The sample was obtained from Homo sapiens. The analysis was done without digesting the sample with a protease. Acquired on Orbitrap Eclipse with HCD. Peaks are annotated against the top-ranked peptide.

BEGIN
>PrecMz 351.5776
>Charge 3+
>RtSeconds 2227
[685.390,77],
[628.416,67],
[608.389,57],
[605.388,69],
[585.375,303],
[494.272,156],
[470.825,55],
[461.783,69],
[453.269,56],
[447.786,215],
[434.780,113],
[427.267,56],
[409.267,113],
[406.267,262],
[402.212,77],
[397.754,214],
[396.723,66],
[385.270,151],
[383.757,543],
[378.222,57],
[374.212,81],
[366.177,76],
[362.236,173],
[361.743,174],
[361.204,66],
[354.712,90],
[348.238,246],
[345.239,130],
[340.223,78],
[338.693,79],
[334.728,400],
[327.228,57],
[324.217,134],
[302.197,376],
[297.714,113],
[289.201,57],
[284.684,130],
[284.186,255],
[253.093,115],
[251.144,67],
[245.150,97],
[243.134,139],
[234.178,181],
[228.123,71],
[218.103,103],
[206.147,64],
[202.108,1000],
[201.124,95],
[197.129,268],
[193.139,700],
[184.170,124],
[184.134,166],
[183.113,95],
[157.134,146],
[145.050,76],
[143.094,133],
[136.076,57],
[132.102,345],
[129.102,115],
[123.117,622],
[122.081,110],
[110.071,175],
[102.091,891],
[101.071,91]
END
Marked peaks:
  132.102 y1
  201.124 y2-H2O
  284.186 y5-H2O(2+)
  397.754 y7-NH3(2+)
  406.267 y7(2+)
  585.375 y5
Suggested sequence: KLLLRLPSL (very likely)
Elemental formula: C50H93N13O11
Error: -0.7 ppm
Share of listed intensity explained: 13%
Order not fixed by the main ion series: K1-L2, R5-S8